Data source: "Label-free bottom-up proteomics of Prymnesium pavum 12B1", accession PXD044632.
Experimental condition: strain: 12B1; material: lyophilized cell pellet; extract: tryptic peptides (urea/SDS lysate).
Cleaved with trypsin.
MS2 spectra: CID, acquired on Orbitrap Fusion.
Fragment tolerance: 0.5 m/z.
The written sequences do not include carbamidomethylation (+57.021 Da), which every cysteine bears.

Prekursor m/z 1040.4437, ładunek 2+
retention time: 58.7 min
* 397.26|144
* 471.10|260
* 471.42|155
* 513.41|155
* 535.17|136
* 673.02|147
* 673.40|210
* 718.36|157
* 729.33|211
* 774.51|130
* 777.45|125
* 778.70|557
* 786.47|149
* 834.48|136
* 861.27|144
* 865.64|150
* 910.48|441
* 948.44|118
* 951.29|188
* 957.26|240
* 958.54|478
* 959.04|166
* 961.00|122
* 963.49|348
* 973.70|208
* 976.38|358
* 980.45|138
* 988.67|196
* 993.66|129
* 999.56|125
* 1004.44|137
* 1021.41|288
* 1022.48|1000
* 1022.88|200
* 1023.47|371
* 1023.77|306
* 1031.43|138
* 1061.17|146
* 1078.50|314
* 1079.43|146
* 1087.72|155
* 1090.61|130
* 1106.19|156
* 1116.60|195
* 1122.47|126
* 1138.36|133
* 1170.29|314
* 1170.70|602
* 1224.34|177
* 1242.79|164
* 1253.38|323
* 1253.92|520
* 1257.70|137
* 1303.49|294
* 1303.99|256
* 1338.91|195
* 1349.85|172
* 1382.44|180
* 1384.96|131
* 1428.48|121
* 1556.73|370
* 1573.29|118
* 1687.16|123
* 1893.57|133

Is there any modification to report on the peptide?
No, there is none to report.

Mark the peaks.
471.42 = y4, 673.02 = y13++, 673.40 = y6, 718.36 = b7-H2O, 778.70 = y15++, 786.47 = y7-H2O, 910.48 = b9, 958.54 = y9, 1031.43 = parent-H2O++, 1122.47 = b11, 1170.70 = y11, 1257.70 = y12, 1556.73 = y15

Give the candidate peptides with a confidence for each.
1. SVYSSPDSSPDPGMSDPAQR 0.99

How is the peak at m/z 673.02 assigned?
m/z 673.02 is identified as y13++, representing the last 13 residues (SSPDPGMSDPAQR), charge 2+.